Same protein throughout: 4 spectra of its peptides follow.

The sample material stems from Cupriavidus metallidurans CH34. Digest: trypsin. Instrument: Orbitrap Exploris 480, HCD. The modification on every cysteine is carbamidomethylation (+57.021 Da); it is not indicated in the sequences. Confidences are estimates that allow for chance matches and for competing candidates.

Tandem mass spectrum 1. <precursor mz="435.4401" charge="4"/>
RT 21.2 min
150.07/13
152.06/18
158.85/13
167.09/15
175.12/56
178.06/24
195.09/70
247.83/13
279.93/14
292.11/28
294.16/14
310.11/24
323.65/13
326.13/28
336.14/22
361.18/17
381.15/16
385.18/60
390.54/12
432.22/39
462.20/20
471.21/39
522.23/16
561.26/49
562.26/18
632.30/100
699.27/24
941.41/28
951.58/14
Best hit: MGHVNCVGDHAEAADR 0.99
Marked peaks: internal GH-28 at 167.09, y1 at 175.12, internal GH at 195.09, internal GHV at 294.16, internal GDH at 310.11, b3 at 326.13, y3 at 361.18, internal GDHA at 381.15, y7^2 at 385.18, y4 at 432.22, y9-18^2 at 462.20, y9^2 at 471.21, y5 at 561.26, y6 at 632.30, b6 at 699.27, y9 at 941.41

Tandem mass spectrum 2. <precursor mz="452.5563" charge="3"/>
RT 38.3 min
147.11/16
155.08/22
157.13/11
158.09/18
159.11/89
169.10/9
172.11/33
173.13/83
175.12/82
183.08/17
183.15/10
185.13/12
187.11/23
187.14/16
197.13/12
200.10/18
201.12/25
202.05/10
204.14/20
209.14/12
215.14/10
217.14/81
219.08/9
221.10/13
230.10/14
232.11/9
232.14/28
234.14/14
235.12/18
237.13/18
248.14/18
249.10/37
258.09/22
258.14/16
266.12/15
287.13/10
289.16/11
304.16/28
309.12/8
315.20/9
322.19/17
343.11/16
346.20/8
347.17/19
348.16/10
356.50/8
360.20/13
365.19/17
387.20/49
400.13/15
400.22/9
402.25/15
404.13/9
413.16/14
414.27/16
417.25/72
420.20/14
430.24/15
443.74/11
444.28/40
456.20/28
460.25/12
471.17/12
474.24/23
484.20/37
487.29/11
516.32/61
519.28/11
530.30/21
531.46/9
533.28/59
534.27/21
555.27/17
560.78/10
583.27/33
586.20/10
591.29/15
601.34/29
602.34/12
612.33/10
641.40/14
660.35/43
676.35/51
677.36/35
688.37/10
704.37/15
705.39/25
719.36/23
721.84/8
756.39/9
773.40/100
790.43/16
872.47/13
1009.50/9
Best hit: AM(+15.99)QHVPCVLER 0.99
Marked peaks: b2-64 at 155.08, y1-17 at 158.09, y1 at 175.12, b2 at 219.08, y2-17 at 287.13, y2 at 304.16, internal QHV at 365.19, y6^2 at 387.20, y3-17 at 400.22, internal M(+15.99)QH at 413.16, y3 at 417.25, b4-64 at 420.20, a4 at 456.20, b4 at 484.20, y4 at 516.32, a5 at 555.27, y9-17^2 at 560.78, b5 at 583.27, y5 at 676.35, y6 at 773.40, y7 at 872.47

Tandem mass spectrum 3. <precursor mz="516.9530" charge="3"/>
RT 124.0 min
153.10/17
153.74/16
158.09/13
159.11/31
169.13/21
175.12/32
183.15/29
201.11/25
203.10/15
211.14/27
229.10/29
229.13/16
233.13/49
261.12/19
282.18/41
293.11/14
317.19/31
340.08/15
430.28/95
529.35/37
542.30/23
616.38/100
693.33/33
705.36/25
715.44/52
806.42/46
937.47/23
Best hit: M(+15.99)LPLAYEVSVLAAR 0.99
Marked peaks: y1-17 at 158.09, y1 at 175.12, internal LP-28 at 183.15, internal LP at 211.14, y2-17 at 229.13, a2 at 233.13, b2 at 261.12, internal PLA at 282.18, internal YE at 293.11, y3 at 317.19, y4 at 430.28, y5 at 529.35, b5 at 542.30, y6 at 616.38, b6 at 705.36, y7 at 715.44

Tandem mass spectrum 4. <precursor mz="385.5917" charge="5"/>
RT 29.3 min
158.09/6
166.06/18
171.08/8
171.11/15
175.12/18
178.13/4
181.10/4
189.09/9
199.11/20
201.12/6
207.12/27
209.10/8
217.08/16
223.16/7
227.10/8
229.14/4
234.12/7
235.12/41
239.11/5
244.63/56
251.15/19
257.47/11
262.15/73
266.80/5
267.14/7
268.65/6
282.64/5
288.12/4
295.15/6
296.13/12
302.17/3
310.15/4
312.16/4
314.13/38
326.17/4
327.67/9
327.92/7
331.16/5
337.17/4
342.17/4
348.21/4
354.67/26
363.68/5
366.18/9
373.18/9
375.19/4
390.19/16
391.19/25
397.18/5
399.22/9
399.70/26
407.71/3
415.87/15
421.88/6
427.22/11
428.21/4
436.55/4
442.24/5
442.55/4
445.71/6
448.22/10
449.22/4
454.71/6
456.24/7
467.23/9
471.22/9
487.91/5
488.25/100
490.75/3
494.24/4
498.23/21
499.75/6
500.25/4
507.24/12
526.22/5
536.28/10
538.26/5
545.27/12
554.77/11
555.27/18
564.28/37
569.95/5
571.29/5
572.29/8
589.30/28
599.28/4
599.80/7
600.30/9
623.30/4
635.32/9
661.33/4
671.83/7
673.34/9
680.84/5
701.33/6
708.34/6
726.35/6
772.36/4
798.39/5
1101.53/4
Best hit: PTDIHPHLSEAHTPESR 0.99
Marked peaks: y1-17 at 158.09, a2 at 171.11, y1 at 175.12, b2-18 at 181.10, internal TD-28 at 189.09, b2 at 199.11, internal LS at 201.12, internal HP-28 at 207.12, internal AH at 209.10, internal TD at 217.08, internal IH-28 at 223.16, internal PE at 227.10, internal HP at 235.12, internal HT at 239.11, y4^2 at 244.63, internal IH at 251.15, y2 at 262.15, b7^3 at 266.80, b5^2 at 282.64, y5^2 at 295.15, b3-18 at 296.13, internal AHT at 310.15, b3 at 314.13, y6-18^2 at 354.67, y6^2 at 363.68, y16^5 at 366.18, y3-18 at 373.18, y7-18^2 at 390.19, y3 at 391.19, b7^2 at 399.70, y11^3 at 421.88, b4 at 427.22, y8-18^2 at 454.71, b8^2 at 456.24, internal TDIH at 467.23, y4-17 at 471.22, y4 at 488.25, b9-18^2 at 490.75, y9-18^2 at 498.23, b9^2 at 499.75, y9^2 at 507.24, a5 at 536.28, y10-18^2 at 554.77, b10-18^2 at 555.27, b5 at 564.28, y5 at 589.30, b11^2 at 599.80, b11^2 13C at 600.30, y11-18^2 at 623.30, internal PHLSEA at 635.32, b6 at 661.33, y12-18^2 at 671.83, y12^2 at 680.84, y6-18 at 708.34, y6 at 726.35, b7 at 798.39

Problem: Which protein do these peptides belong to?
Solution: N5-carboxyaminoimidazole ribonucleotide synthase (purK, Q1LR34).

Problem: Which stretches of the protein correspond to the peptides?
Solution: PTDIHPHLSEAHTPESR (2-18), AMQHVPCVLER (202-212), MLPLAYEVSVLAAR (213-226), MGHVNCVGDHAEAADR (386-401).

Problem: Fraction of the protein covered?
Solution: That is 58 of 414 residues, so 14%.